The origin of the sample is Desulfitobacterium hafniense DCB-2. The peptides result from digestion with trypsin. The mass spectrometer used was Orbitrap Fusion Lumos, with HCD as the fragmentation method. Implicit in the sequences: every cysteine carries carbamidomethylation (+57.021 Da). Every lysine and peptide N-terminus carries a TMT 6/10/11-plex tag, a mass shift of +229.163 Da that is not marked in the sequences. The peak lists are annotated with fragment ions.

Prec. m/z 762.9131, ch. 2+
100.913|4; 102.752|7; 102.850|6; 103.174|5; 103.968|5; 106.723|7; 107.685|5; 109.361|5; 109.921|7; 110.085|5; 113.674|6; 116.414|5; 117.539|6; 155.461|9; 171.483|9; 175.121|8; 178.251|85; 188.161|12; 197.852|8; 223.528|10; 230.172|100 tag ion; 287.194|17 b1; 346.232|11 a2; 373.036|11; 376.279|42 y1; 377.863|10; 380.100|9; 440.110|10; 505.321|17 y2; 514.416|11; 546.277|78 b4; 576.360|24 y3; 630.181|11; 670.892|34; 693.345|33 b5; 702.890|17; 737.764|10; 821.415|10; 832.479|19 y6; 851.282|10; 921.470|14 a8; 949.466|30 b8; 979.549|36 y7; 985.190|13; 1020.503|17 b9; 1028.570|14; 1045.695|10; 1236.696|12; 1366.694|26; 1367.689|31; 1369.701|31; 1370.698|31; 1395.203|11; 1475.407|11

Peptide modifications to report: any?
The answer is no.

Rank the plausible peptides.
- GSGDFAGQAEK [0.99]

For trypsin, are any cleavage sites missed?
There are none.

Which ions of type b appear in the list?
b1, b4, b5, b8 and b9.